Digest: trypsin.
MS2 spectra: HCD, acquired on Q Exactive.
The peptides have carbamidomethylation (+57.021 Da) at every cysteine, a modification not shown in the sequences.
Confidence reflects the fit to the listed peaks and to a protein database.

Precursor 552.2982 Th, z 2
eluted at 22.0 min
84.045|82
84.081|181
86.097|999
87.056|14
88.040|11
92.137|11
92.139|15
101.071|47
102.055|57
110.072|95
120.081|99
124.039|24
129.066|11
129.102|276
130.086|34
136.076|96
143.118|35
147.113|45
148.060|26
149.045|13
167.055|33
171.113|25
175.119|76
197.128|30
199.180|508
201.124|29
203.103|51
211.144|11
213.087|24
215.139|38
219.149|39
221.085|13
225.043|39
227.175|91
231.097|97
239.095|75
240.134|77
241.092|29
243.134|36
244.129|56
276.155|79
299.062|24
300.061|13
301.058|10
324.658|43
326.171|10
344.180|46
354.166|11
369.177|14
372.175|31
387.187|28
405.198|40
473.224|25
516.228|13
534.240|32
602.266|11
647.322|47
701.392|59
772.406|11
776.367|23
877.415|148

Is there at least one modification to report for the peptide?
Nope.

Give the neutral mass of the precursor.
1102.582 Da [(m/z − 1.00728) × 2].

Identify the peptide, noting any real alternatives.
LITELEEKE - very high

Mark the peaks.
y1 (148.060) | y2 (276.155) | y3 (405.198) | y4 (534.240) | y5 (647.322) | y6 (776.367) | y7 (877.415) | b2 (227.175) | y3-18 (387.187) | y4-18 (516.228) | a2 (199.180) | internal IT-18 (197.128) | internal TE-28 (203.103) | internal TE-18 (213.087) | internal IT (215.139) | internal TE (231.097) | internal EL (243.134) | internal ITE-18 (326.171) | internal ITE (344.180) | internal ELE-18 (354.166) | internal ELE (372.175) | internal TELE (473.224) | Imm-E-18 (84.045) | Imm-K-17 (84.081) | Imm-L/I (86.097) | Imm-E (102.055)